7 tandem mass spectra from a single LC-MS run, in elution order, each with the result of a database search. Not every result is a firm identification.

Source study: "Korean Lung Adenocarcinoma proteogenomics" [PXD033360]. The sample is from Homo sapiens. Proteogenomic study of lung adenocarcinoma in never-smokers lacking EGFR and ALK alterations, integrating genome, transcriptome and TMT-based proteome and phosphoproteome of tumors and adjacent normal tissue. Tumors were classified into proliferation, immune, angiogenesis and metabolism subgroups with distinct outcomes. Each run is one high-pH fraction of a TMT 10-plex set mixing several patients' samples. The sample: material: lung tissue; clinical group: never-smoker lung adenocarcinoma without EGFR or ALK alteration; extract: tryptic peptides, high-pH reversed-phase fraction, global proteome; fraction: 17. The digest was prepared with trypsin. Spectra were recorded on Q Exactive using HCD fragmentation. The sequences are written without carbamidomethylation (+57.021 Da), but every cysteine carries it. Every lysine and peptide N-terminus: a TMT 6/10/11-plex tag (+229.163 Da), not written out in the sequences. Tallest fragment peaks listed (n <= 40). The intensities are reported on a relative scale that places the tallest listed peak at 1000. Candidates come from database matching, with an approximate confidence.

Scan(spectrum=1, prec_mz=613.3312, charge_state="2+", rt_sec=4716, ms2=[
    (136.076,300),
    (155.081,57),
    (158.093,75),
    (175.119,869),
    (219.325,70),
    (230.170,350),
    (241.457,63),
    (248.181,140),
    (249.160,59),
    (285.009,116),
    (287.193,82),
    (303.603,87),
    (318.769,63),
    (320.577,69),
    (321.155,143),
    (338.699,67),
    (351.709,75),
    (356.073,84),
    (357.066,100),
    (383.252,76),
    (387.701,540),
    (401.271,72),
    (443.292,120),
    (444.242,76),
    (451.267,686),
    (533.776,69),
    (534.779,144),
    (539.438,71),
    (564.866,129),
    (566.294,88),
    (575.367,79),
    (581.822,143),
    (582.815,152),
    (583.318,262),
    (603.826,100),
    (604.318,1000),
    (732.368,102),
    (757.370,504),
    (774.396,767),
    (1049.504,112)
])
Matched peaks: [(136.076, "imm. Y"), (158.093, "y(1)-NH3"), (175.119, "y(1)"), (230.170, "intact tag"), (287.193, "b(1)"), (321.155, "y(2)-NH3"), (387.701, "b(5)^2+"), (443.292, "b(2)"), (444.242, "b(6)^2+"), (451.267, "y(3)"), (566.294, "y(4)"), (603.826, "p-H2O^2+"), (604.318, "p-NH3^2+"), (757.370, "b(5)-NH3"), (774.396, "b(5)")]
Proposed sequence: GRSEDIYR at M+1
Confidence: confident
Modified residues: only the fixed ones | Explained intensity: 70% | Cleavages seen: 6 of 7 | Precursor neutral mass: 1224.648 Da (M+1 peak) | Residues whose order the peaks leave open: S3-E4

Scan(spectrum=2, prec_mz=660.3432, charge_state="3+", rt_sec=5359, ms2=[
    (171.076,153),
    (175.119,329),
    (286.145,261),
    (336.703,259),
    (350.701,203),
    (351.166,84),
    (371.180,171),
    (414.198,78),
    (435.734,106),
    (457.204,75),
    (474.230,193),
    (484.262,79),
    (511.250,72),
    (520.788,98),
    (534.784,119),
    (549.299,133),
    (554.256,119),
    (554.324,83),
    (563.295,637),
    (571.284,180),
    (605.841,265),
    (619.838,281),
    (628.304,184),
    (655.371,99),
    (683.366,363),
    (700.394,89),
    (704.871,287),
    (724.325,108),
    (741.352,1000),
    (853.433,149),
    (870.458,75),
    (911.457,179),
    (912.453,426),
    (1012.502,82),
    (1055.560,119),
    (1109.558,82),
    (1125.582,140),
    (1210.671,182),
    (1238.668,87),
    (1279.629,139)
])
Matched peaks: [(171.076, "internal P(+15.99)G"), (175.119, "y(1)"), (286.145, "y(5)^2+"), (350.701, "b(5)^2+"), (371.180, "y(7)^2+"), (435.734, "b(7)^2+"), (457.204, "y(4)-NH3"), (474.230, "y(4)"), (484.262, "b(8)^2+"), (534.784, "b(9)^2+"), (554.256, "y(5)-NH3"), (554.324, "b(4)-NH3"), (563.295, "b(10)^2+"), (571.284, "y(5)"), (619.838, "b(11)^2+"), (628.304, "y(6)"), (683.366, "b(5)-NH3"), (700.394, "b(5)"), (704.871, "b(13)^2+"), (724.325, "y(7)-NH3"), (741.352, "y(7)"), (853.433, "b(7)-NH3"), (870.458, "b(7)"), (911.457, "y(9)"), (1012.502, "y(10)"), (1109.558, "y(11)"), (1125.582, "b(10)"), (1210.671, "a(11)"), (1238.668, "b(11)"), (1279.629, "y(13)")]
Proposed sequence: GARGEP(+15.99)GPTGLP(+15.99)GPP(+15.99)GER
Confidence: likely
Precursor neutral mass: 1978.008 Da

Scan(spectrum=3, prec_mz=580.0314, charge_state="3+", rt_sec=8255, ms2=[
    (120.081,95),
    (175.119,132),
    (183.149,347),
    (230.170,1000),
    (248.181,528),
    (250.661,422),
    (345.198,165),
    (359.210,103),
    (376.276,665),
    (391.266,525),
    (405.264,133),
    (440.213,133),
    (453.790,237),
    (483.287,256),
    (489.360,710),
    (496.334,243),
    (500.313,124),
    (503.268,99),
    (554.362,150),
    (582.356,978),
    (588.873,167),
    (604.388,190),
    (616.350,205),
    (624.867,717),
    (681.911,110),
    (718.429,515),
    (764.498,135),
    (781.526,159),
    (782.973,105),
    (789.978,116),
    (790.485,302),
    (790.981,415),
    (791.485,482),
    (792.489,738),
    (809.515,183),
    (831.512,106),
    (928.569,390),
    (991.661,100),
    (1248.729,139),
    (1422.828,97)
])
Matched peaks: [(230.170, "intact tag"), (250.661, "b(3)^2+"), (376.276, "y(1)"), (405.264, "b(6)^2+"), (440.213, "internal PIND"), (453.790, "b(7)^2+"), (483.287, "b(3)-NH3"), (489.360, "y(2)"), (500.313, "b(3)"), (582.356, "b(4)-NH3"), (604.388, "y(3)"), (616.350, "b(10)-NH3^2+"), (624.867, "b(10)^2+"), (718.429, "y(4)"), (781.526, "a(6)"), (792.489, "b(6)-NH3"), (809.515, "b(6)"), (831.512, "y(5)"), (928.569, "y(6)"), (1248.729, "b(10)")]
Proposed sequence: GGRVPLPINDLK at M+1
Confidence: confident
Modified residues: only the fixed ones | Explained intensity: 64% | Cleavages seen: 7 of 11 | Precursor neutral mass: 1737.072 Da (M+1 peak) | Residues whose order the peaks leave open: G1-R3, V4-L6

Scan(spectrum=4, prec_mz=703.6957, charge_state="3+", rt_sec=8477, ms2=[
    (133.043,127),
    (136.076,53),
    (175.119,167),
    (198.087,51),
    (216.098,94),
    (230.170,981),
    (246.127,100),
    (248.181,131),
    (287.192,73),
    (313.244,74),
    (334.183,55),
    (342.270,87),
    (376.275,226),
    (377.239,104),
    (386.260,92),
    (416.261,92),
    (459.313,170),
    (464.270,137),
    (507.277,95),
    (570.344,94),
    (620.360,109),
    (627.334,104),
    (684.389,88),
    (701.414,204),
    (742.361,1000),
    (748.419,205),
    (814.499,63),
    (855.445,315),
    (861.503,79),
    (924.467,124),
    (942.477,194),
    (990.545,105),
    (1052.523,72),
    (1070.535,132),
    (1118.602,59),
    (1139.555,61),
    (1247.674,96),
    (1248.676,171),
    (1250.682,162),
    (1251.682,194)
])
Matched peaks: [(133.043, "imm. C(cam)"), (136.076, "imm. Y"), (230.170, "intact tag"), (376.275, "y(1)"), (377.239, "b(1)"), (459.313, "y(2)-CH4SO"), (464.270, "b(2)"), (627.334, "b(3)"), (701.414, "y(4)-CH4SO"), (742.361, "b(4)"), (814.499, "y(5)-CH4SO"), (855.445, "b(5)"), (924.467, "b(6)-H2O"), (942.477, "b(6)"), (1052.523, "b(7)-H2O"), (1070.535, "b(7)")]
Proposed sequence: FSYDLSQCINQM(+15.99)K at M+1
Confidence: probable
Modified residues: oxidation on M12 | Explained intensity: 61% | Cleavages seen: 8 of 12 | Precursor neutral mass: 2108.065 Da (M+1 peak) | Residues whose order the peaks leave open: C8-M12

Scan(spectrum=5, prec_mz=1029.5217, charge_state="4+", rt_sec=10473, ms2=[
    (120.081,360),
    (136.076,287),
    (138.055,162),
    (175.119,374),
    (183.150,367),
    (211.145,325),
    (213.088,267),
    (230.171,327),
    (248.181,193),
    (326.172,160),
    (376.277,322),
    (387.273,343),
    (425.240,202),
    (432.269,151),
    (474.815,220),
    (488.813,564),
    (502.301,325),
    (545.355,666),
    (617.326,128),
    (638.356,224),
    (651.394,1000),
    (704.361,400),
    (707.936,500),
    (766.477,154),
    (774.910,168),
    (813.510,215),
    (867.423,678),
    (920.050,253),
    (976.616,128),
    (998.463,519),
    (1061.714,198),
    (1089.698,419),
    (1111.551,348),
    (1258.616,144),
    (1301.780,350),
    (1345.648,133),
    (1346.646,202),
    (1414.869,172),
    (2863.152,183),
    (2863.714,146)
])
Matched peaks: [(120.081, "imm. F"), (136.076, "imm. Y"), (175.119, "y(1)"), (230.171, "intact tag"), (326.172, "internal IPD"), (387.273, "y(3)"), (425.240, "internal PIVD"), (502.301, "y(4)"), (617.326, "y(5)"), (704.361, "y(6)"), (766.477, "b(5)-CH4SO"), (867.423, "y(7)"), (976.616, "b(7)-CH4SO"), (998.463, "y(8)"), (1089.698, "b(8)-CH4SO"), (1111.551, "y(9)"), (1258.616, "y(10)"), (1301.780, "b(10)-CH4SO"), (1345.648, "y(11)"), (1346.646, "y(11) isotope"), (1414.869, "b(11)-CH4SO")]
Proposed sequence: RPM(+15.99)SIPIIPDIPIVDAQSGEDYDSFLMYSDDVLR at M+2
Confidence: possible
Lower-ranked matches: RP(+15.99)MSIPIIPDIPIVDAQSGEDYDSFLMYSDDVLR at M+2 (unlikely); RPMSIP(+15.99)IIPDIPIVDAQSGEDYDSFLMYSDDVLR at M+2 (unlikely); RPMSIPIIP(+15.99)DIPIVDAQSGEDYDSFLMYSDDVLR at M+2 (unlikely)
Localization is not certain.
Precursor neutral mass: 4114.058 Da (M+2 peak)

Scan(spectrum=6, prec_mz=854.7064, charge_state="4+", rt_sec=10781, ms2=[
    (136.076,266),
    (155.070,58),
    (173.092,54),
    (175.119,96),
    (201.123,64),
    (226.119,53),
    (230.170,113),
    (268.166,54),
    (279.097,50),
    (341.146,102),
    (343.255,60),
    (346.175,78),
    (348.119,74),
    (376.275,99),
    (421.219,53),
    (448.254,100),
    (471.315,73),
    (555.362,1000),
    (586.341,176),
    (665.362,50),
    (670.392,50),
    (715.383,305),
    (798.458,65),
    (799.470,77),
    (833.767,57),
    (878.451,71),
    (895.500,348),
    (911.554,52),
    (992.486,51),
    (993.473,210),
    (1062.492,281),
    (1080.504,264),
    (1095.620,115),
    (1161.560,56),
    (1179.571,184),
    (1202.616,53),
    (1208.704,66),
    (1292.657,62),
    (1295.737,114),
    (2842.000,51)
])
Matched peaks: [(136.076, "imm. Y"), (175.119, "y(1)"), (201.123, "internal SI"), (226.119, "internal PQ"), (230.170, "intact tag"), (268.166, "internal PAV"), (279.097, "internal YD"), (341.146, "internal PQD"), (343.255, "b(1)"), (448.254, "y(8)^2+"), (471.315, "b(2)"), (555.362, "y(5)"), (586.341, "b(3)"), (670.392, "y(6)"), (715.383, "b(4)"), (878.451, "b(5)"), (895.500, "y(8)"), (993.473, "b(6)"), (1062.492, "b(7)-H2O"), (1080.504, "b(7)"), (1095.620, "y(10)"), (1161.560, "b(8)-H2O"), (1179.571, "b(8)"), (1202.616, "b(19)-NH3^2+"), (1208.704, "y(11)"), (1292.657, "b(9)"), (1295.737, "y(12)")]
Proposed sequence: LQDEYDSVLYSIVDLHSITVPQDPAVLR at M+1
Confidence: confident
Modified residues: only the fixed ones | Explained intensity: 84% | Cleavages seen: 16 of 27 | Precursor neutral mass: 3414.796 Da (M+1 peak) | Residues whose order the peaks leave open: Y10-H16, T19-V20, P21-Q22, P24-L27

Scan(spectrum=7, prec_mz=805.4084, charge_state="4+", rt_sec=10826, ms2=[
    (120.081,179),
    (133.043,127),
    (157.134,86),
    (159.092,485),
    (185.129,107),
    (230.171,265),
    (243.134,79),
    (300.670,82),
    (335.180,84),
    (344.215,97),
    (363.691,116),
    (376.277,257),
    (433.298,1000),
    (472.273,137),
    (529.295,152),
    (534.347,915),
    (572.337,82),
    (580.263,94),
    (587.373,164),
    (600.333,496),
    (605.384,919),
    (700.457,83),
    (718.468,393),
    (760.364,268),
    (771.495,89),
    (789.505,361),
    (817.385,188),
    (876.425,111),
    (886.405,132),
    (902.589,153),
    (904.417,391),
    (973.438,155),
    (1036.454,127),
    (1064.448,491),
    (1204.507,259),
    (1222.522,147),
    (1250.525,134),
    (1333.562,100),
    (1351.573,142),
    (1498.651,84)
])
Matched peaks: [(120.081, "imm. F"), (133.043, "imm. C(cam)"), (157.134, "internal AL-CO"), (159.092, "imm. W"), (185.129, "internal AL"), (230.171, "intact tag"), (243.134, "internal LE"), (344.215, "b(1)"), (376.277, "y(1)"), (433.298, "y(2)"), (472.273, "b(2)"), (529.295, "b(3)"), (534.347, "y(3)"), (572.337, "a(4)"), (587.373, "y(4)-H2O"), (600.333, "b(4)"), (605.384, "y(4)"), (700.457, "y(5)-H2O"), (718.468, "y(5)"), (760.364, "b(5)"), (771.495, "y(6)-H2O"), (789.505, "y(6)"), (817.385, "b(6)"), (876.425, "a(7)"), (886.405, "b(7)-H2O"), (902.589, "y(7)"), (904.417, "b(7)"), (1036.454, "a(8)"), (1064.448, "b(8)"), (1250.525, "b(9)"), (1333.562, "b(10)-H2O"), (1351.573, "b(10)"), (1498.651, "b(11)")]
Proposed sequence: NQGACGSCWTFSTTGALESAIAIATGK at M+1
Confidence: confident
Modified residues: only the fixed ones | Explained intensity: 90% | Cleavages seen: 18 of 26 | Precursor neutral mass: 3217.604 Da (M+1 peak) | Residues whose order the peaks leave open: S12-A20